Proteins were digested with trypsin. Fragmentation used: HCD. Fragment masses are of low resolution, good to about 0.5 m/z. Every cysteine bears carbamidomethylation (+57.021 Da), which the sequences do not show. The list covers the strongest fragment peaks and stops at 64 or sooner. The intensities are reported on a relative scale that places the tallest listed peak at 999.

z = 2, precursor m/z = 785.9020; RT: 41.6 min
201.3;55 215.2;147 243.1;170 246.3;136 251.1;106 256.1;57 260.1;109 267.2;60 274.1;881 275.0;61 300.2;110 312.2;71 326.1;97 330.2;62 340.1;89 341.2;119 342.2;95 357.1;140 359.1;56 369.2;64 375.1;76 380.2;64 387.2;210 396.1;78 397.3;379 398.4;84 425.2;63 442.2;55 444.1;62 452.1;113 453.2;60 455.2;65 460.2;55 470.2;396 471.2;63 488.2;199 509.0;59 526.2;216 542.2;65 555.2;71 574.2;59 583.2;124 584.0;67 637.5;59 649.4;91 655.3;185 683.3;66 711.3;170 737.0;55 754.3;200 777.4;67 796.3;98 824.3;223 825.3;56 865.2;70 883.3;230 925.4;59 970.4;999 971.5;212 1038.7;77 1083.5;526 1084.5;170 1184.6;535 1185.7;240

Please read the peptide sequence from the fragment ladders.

The precursor ion (m/z 785.9020, charge 2+) has a neutral mass of 1569.789 Da.

y ions: C-terminus first, starting mass water plus a proton (19.018):
y2 260.1: +241.1 = a gap consistent with K/Q + L/I
y3 397.3: +137.2 = H
y4 526.2: +128.9 = E
y5 655.3: +129.1 = E
y6 754.3: +99.0 = V
y7 883.3: +129.0 = E
y8 970.4: +87.1 = S
y9 1083.5: +113.1 = L/I
y10 1184.6: +101.1 = T
Final y -> MH+: 386.2 = an unresolved gap

With a proton (1.007) as the starting point, the b ladder from the N-terminus reads:
b 274.1: +273.1 = a gap consistent with C(+57.02) + L/I, or S + W
b 387.2: +113.1 = L/I
b 488.2: +101.0 = T

What the steps support is <273.1>LTLSEVEEH<241.1>; they leave the rest open. Each L may be isoleucine.

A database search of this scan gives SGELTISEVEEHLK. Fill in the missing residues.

SGE accounts for the 273.1 gap (calc. 273.096).
LK accounts for the 241.1 gap (calc. 241.179).
Its calculated mass is 1569.789 Da, and the precursor gives 1569.789.

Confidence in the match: confident
Explained peaks: 260.1 -> y2, 397.3 -> y3, 526.2 -> y4, 655.3 -> y5, 754.3 -> y6, 883.3 -> y7, 442.2 -> y7²⁺, 970.4 -> y8, 1083.5 -> y9, 542.2 -> y9²⁺, 1184.6 -> y10, 649.4 -> y11²⁺, 274.1 -> b3, 387.2 -> b4, 488.2 -> b5, 243.1 -> y2-NH3, 380.2 -> y3-NH3, 256.1 -> b3-H2O, 369.2 -> b4-H2O, 470.2 -> b5-H2O, 583.2 -> b6-H2O, 359.1 -> a4, 460.2 -> a5, 398.4 -> y3 isotope, 471.2 -> b5-H2O isotope, 971.5 -> y8 isotope, 1084.5 -> y9 isotope, 1185.7 -> y10 isotope